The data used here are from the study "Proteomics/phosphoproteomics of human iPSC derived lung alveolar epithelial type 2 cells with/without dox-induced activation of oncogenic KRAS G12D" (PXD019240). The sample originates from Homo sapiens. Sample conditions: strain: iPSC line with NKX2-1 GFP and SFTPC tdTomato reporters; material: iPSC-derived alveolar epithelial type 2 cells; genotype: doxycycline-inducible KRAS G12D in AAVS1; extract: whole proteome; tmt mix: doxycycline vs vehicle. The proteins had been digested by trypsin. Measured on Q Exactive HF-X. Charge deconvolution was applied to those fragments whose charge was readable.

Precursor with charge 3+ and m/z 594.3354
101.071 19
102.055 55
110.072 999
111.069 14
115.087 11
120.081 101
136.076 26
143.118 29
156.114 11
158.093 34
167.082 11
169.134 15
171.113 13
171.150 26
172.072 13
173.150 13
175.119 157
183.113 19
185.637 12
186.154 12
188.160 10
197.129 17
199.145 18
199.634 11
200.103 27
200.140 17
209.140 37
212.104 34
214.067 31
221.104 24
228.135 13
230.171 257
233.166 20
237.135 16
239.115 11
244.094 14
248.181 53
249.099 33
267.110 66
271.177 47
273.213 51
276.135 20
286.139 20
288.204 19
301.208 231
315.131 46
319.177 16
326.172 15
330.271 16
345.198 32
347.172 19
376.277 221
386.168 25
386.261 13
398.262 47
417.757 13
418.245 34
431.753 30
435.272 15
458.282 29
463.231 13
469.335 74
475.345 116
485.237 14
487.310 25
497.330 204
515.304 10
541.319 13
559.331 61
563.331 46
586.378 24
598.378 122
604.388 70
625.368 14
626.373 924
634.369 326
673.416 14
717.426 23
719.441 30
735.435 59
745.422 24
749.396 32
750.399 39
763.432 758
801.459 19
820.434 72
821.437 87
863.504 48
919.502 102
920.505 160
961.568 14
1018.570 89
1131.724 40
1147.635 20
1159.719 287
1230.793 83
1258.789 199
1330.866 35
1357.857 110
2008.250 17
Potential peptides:
#1 (tmt)-APVEHVVADAGAFLR, probability 99%
Modified residues: a TMT 6/10/11-plex tag on the N-terminus
Formula: C78[13C]4H130N21[15N]O22
Theoretical neutral mass: 1779.9835 Da
Precursor mass error: +0.5 ppm
Bonds covered: 13 of 14
Protein: RNA-binding protein NOB1 (NOB1, Q9ULX3)
Protein positions: 2-16
Precursor neutral mass: 1779.984 Da
Labelled peaks:
mz,ion
102.055,imm E
110.072,imm H
120.081,imm F
143.118,VA-CO internal
158.093,y(1)-NH3
169.134,PV-CO internal
171.113,VA internal
171.150,VV-CO internal
175.119,y(1)
197.129,PV internal
199.145,VV internal
200.103,AGA internal
209.140,HV-CO internal
230.171,intact tag
237.135,HV internal
239.115,EH-CO internal
244.094,DAG internal
249.099,EH-H2O internal
267.110,EH internal
271.177,y(2)-NH3
273.213,a(1)
276.135,GAF internal
286.139,VAD internal
288.204,y(2)
301.208,b(1)
315.131,ADAG internal
326.172,PVE internal
347.172,AGAF internal
398.262,b(2)
418.245,y(3)-NH3
431.753,b(6)^2
435.272,y(3)
463.231,PVEH internal
469.335,a(3)
497.330,b(3)
563.331,y(5)
598.378,a(4)
626.373,b(4)
634.369,y(6)
735.435,a(5)
745.422,b(5)-H2O
749.396,y(7)
763.432,b(5)
820.434,y(8)
919.502,y(9)
961.568,b(7)
1018.570,y(10)
1147.635,b(9)